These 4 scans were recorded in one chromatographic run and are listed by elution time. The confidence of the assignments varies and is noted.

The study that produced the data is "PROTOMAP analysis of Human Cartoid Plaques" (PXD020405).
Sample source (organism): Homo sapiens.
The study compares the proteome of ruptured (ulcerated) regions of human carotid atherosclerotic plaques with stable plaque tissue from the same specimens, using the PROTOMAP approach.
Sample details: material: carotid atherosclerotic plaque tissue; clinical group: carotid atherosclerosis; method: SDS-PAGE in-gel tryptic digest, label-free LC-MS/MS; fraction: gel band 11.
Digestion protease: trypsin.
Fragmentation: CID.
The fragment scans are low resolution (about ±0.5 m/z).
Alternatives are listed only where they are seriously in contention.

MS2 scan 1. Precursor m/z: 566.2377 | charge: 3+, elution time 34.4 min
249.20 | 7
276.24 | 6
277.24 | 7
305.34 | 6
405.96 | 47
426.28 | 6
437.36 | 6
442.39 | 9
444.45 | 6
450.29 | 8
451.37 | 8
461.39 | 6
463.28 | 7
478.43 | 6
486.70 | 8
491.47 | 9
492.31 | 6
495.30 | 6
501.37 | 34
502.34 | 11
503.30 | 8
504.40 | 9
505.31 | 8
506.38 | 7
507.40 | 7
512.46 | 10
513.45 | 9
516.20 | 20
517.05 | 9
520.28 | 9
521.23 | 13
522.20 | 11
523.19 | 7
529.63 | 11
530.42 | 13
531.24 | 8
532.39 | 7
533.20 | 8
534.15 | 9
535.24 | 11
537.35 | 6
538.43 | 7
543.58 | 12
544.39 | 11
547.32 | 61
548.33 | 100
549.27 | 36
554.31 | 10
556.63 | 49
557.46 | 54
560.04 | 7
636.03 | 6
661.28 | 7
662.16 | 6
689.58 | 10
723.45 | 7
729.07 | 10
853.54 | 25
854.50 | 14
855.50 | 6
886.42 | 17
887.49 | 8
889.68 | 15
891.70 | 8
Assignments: 276.24: y2 +TR, 512.46: y4 +HV, 723.45: y7 +GGP, 405.96: y8++ +S, 463.28: y9++ +D, 636.03: y12++ +C[+57.0215]QG, 729.07: y14++ +DA, 529.63: y15+++ +E, 516.20: b10++, 495.30: y4-NH3
Sequence: [-17.0265]-QEDAC[+57.0215]QGDSGGPHVTR
Assignment confidence: 99%
Backbone bonds with an ion: 9 of 15 | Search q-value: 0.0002 | Source protein: Coagulation factor X (F10, P00742) | Species: Homo sapiens | Precursor neutral mass: 1695.691 Da

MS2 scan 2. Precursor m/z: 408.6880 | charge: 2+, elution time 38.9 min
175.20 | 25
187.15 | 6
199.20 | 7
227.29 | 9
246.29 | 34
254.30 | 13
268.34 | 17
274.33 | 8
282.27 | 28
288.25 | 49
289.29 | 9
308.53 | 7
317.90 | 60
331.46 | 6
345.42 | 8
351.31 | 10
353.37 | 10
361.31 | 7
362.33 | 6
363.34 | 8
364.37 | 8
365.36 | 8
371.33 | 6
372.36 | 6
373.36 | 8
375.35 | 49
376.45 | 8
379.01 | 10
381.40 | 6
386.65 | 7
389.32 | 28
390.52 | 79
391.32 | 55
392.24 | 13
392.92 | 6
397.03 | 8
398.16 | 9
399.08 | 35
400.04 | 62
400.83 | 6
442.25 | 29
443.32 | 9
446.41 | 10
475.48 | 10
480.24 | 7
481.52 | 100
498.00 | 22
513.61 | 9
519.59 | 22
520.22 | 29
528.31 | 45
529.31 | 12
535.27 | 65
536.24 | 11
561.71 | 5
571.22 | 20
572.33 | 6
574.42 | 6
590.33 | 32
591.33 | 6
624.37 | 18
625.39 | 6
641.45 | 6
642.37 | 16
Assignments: 175.20: y1 +R, 246.29: y2 +A, 375.35: y3 +E, 535.27: y4 +C[+57.0215], 268.34: y4++, 317.90: y5++ +V, 353.37: y6++ +A, 282.27: b3 +[-17.0265]-QAV, 442.25: b4 +C[+57.0215], 571.22: b5 +E, 642.37: b6 +A, 624.37: b6-H2O, 254.30: a3, 400.04: precursor-H2O++, 376.45: y3 13C, 443.32: b4 13C, 536.24: y4 13C, 572.33: b5 13C
Sequence: [-17.0265]-QAVC[+57.0215]EAR
Assignment confidence: 99%
Backbone bonds with an ion: 6 of 6 | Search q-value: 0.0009 | Source protein: Filamin-binding LIM protein 1 (FBLIM1, Q8WUP2) | Species: Homo sapiens | Precursor neutral mass: 815.361 Da

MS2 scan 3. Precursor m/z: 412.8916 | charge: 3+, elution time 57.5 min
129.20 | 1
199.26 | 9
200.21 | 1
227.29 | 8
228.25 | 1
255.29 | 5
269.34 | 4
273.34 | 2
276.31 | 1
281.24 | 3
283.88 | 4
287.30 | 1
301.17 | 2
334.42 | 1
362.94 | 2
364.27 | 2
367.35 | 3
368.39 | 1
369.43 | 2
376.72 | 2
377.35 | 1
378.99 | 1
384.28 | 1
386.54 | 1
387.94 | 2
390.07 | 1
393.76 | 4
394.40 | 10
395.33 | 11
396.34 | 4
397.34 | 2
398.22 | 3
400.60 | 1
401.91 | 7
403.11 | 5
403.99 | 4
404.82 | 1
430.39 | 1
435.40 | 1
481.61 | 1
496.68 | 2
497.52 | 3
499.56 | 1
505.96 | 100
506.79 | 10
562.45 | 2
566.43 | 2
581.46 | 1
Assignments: 395.33: y7++, 281.24: b6++
Sequence: AGFTALNASKEK
Assignment confidence: 90%
Backbone bonds with an ion: 2 of 11 | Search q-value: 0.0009 | Source protein: Ubinuclein-1 (UBN1, Q9NPG3) | Species: Homo sapiens | Precursor neutral mass: 1235.653 Da

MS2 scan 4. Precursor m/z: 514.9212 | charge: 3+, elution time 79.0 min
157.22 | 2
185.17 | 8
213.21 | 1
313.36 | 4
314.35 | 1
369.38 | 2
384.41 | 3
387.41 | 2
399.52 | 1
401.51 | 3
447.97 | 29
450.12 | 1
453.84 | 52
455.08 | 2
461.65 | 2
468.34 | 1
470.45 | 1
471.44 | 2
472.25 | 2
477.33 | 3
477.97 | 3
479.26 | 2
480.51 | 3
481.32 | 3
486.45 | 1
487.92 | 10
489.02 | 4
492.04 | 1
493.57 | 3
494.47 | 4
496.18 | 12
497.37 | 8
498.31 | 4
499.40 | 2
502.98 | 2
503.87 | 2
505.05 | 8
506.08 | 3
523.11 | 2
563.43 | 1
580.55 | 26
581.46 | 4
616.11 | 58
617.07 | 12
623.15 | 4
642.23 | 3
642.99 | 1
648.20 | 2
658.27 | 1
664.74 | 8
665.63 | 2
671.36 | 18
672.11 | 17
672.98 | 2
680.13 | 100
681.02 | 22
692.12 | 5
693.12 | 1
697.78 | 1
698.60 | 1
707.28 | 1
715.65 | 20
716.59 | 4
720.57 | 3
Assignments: nothing assigned
Sequence: EAPEAQM[+15.9949]QGSLLPR
Assignment confidence: 40%
Other possibilities: something else - 60%
Precursor neutral mass: 1541.742 Da